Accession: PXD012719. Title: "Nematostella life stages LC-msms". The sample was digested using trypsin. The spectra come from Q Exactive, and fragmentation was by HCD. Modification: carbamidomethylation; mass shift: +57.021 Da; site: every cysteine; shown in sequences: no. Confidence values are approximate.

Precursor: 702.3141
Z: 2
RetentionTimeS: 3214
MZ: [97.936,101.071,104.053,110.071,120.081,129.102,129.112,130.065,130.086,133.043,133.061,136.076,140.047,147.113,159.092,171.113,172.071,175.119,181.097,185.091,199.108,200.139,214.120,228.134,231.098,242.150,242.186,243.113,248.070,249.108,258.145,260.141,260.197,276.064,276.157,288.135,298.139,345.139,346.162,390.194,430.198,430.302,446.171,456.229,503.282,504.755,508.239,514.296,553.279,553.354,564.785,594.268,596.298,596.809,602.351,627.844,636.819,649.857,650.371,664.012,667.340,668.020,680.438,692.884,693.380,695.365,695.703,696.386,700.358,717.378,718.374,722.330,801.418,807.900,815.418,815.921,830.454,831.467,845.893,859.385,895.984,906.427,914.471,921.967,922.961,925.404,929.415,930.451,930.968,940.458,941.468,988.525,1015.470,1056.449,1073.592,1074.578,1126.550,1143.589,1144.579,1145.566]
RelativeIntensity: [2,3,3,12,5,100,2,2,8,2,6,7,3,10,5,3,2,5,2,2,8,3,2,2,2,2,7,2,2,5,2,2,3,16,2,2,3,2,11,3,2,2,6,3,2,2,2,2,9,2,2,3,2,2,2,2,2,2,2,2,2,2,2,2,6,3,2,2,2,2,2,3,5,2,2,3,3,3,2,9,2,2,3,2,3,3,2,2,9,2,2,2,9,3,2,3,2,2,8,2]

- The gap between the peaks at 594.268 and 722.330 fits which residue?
  The separation is 128.062, consistent with glutamine (Q) at residue mass 128.059.

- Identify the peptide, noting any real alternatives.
  DCIGVHQTCWK, high

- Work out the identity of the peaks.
  y1-H2O = 129.10 | b2 = 276.06 | H immonium = 110.07 | y1 = 147.11 | y8 = 1015.47 | y6 = 859.39 | y1-NH3 = 130.09 | b4 = 446.17 | W immonium = 159.09 | Q immonium = 101.07 | y4 = 594.27 | y5 = 722.33 | C(cam) immonium = 133.04 | y8++ = 508.24 | y9++ = 564.79 | y7-H2O 13C = 941.47 | y6++ = 430.20 | y7-H2O = 940.46 | a2 = 248.07